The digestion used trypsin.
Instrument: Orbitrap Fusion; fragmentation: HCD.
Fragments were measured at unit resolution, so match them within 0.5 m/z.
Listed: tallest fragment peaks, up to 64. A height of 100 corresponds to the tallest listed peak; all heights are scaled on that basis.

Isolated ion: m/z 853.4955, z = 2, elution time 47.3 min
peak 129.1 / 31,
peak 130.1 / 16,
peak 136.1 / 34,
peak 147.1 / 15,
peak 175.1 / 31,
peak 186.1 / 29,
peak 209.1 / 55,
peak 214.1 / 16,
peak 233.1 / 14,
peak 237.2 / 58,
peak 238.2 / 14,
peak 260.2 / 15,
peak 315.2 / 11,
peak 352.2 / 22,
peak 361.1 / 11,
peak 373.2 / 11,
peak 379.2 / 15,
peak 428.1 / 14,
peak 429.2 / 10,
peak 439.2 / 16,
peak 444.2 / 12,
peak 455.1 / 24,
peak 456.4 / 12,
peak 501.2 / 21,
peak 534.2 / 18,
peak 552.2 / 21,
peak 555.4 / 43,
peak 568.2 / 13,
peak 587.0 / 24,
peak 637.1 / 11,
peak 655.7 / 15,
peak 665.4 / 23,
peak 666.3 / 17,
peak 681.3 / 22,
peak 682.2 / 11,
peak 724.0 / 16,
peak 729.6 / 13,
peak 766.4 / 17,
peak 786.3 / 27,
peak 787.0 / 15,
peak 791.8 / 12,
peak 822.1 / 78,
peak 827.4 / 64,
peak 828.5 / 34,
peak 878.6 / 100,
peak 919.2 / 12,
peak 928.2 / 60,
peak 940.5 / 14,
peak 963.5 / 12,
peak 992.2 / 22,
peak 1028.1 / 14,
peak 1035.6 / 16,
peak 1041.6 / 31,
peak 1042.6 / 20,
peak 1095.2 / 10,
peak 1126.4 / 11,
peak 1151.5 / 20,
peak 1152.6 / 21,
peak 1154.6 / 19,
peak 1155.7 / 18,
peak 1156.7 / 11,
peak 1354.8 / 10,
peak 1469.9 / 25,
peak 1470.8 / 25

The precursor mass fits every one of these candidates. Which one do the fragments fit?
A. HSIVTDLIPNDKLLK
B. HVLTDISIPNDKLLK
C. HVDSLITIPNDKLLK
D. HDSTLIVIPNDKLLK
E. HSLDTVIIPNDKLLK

Option C, HVDSLITIPNDKLLK. How many b and y ions does each candidate match? 8 for A, 11 for B, 17 for C, 9 for D and 9 for E.

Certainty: 0.99
Assignments:
  129.1 y1-18
  147.1 y1
  209.1 a2
  237.2 b2
  260.2 y2
  352.2 b3
  373.2 y3
  439.2 b4
  501.2 y4
  534.2 b5-18
  552.2 b5
  665.4 b6
  724.0 b13^2
  766.4 b7
  827.4 y7
  828.5 y7 isotope
  940.5 y8
  1041.6 y9
  1042.6 y9 isotope
  1154.6 y10
  1354.8 y12
  1469.9 y13
  1470.8 y13 isotope